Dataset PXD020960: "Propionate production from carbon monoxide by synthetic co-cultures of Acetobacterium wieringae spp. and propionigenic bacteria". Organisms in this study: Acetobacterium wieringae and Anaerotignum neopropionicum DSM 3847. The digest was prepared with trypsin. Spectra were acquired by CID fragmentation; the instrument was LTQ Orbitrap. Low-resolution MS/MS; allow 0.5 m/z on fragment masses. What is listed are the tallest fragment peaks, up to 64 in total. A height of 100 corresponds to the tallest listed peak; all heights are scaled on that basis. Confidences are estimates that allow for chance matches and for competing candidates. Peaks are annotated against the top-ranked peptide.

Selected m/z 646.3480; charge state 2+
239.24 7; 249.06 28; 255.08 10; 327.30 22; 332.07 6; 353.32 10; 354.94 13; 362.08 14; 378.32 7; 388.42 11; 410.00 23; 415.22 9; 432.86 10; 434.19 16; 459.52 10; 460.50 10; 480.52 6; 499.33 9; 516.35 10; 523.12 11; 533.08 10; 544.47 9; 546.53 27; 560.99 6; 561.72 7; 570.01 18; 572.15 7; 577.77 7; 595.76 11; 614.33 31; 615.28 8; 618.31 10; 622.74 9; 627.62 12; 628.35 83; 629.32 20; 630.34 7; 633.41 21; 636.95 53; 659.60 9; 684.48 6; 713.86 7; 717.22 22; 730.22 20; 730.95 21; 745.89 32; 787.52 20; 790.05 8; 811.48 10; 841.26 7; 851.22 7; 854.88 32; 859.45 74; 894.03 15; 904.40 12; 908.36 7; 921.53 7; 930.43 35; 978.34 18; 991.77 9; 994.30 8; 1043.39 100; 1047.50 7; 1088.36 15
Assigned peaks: y(8) = 730.22, y(9) = 859.45, y(10) = 930.43, y(11) = 1043.39, y(12)++ = 595.76, b(2) = 249.06, b(3) = 362.08, b(9) = 904.40, b(11) = 1088.36, y(9)-H2O = 841.26, b(4)-H2O = 415.22, parent-H2O++ = 636.95
Best hit: TM[Oxidation]LAEAISAALGK (near certain, 99%)
Modified residues: oxidation on M2; Elemental formula: C55H98N14O19S; Theoretical neutral mass: 1290.6853 Da; Intensity explained: 34%; Backbone bonds with an ion: 7 of 12; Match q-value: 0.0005; Source protein: AAA domain (Dynein-related subfamily) (CLNEO_01770, A0A136WHT1); Position in protein: 42-54; Protein's organism: Anaerotignum neopropionicum; Residues whose order the peaks leave open: A6-A9, A10-L11, G12-K13